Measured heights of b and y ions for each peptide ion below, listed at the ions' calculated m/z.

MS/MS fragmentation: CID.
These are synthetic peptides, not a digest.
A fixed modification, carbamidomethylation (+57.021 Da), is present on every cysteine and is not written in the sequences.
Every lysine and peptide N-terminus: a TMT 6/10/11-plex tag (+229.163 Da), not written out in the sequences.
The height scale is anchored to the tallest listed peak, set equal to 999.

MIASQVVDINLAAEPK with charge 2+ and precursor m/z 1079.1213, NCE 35
  361.2107 (100) <b1>
  376.2757 (80) <y1>
  473.3285 (999) <y2>
  474.2948 (280) <b2>
  545.3318 (160) <b3>
  602.3711 (120) <y3>
  632.3639 (90) <b4>
  649.8795 (20) <y10(2+)>
  673.4082 (180) <y4>
  744.4453 (180) <y5>
  760.4225 (340) <b5>
  857.5294 (100) <y6>
  859.4909 (500) <b6>
  958.5593 (370) <b7>
  971.5723 (270) <y7>
  1084.6564 (80) <y8>
  1186.6703 (370) <b9>
  1199.6833 (210) <y9>
  1298.7517 (230) <y10>
  1300.7133 (150) <b10>
  1397.8202 (110) <y11>
  1413.7974 (190) <b11>
  1484.8345 (180) <b12>
  1525.8788 (30) <y12>
  1555.8716 (120) <b13>
  1612.9108 (80) <y13>
  1683.9479 (90) <y14>
  1684.9142 (460) <b14>
  1781.9669 (20) <b15>
  1797.0320 (20) <y15>

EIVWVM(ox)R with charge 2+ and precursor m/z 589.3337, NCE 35
  175.1190 (150) <y1>
  322.1544 (20) <y2>
  359.2128 (629) <b1>
  421.2228 (50) <y3>
  472.2969 (410) <b2>
  571.3653 (769) <b3>
  607.3021 (190) <y4>
  706.3705 (300) <y5>
  757.4446 (849) <b4>
  819.4545 (460) <y6>
  856.5130 (999) <b5>
  1003.5484 (440) <b6>

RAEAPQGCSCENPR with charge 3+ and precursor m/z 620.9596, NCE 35
  193.6110 (42) <y3(2+)>
  193.6393 (42) <b1(2+)>
  229.1579 (42) <b2(2+)>
  272.1717 (340) <y2>
  293.6791 (489) <b3(2+)>
  329.1977 (213) <b4(2+)>
  338.1476 (42) <y5(2+)>
  377.7241 (255) <b5(2+)>
  386.2713 (574) <b1>
  441.7534 (829) <b6(2+)>
  457.3084 (106) <b2>
  461.6789 (106) <y7(2+)>
  470.2641 (319) <b7(2+)>
  490.1896 (21) <y8(2+)>
  515.2573 (553) <y4>
  550.2794 (425) <b8(2+)>
  554.2189 (64) <y9(2+)>
  586.3510 (361) <b3>
  593.7955 (553) <b9(2+)>
  602.7453 (680) <y10(2+)>
  638.2639 (42) <y11(2+)>
  657.3881 (298) <b4>
  673.8108 (276) <b10(2+)>
  675.2879 (340) <y5>
  738.3321 (999) <b11(2+)>
  754.4409 (42) <b5>
  762.3199 (574) <y6>
  795.3535 (893) <b12(2+)>
  843.8799 (106) <b13(2+)>
  882.4995 (149) <b6>
  922.3506 (234) <y7>
  939.5209 (42) <b7>
  979.3720 (638) <y8>
  1107.4307 (85) <y9>
  1186.5836 (21) <b9>
  1204.4834 (191) <y10>
  1275.5205 (128) <y11>

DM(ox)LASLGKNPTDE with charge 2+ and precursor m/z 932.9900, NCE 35
  345.1971 (91) <b1>
  645.8782 (91) <b8(2+)>
  676.3537 (45) <b4>
  702.8997 (272) <b9(2+)>
  763.3857 (45) <b5>
  801.9499 (91) <b11(2+)>
  859.4634 (999) <b12(2+)>
  876.4698 (45) <b6>
  989.5101 (182) <y7>
  1102.5941 (45) <y8>
  1189.6262 (136) <y9>
  1260.6633 (45) <y10>

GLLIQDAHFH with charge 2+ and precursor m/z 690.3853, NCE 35
  287.1917 (10) <b1>
  303.1452 (150) <y2>
  400.2757 (30) <b2>
  440.2041 (50) <y3>
  511.2412 (260) <y4>
  513.3598 (80) <b3>
  539.3163 (999) <b8(2+)>
  612.8505 (819) <b9(2+)>
  626.2681 (150) <y5>
  754.3267 (80) <y6>
  867.4108 (30) <y7>
  869.5294 (569) <b6>
  940.5665 (420) <b7>
  980.4948 (20) <y8>
  1077.6254 (230) <b8>
  1224.6938 (200) <b9>

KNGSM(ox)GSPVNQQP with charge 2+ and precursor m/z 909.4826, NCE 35
  568.8104 (31) <b7(2+)>
  587.4281 (20) <b1>
  666.8709 (61) <b9(2+)>
  682.3519 (51) <y6>
  701.4710 (20) <b2>
  723.8924 (51) <b10(2+)>
  758.4925 (20) <b3>
  769.3839 (20) <y7>
  787.9217 (214) <b11(2+)>
  845.5245 (82) <b4>
  851.9510 (999) <b12(2+)>
  992.5599 (10) <b5>
  1136.6134 (122) <b7>
  1332.7346 (61) <b9>
  1446.7775 (20) <b10>
  1574.8361 (10) <b11>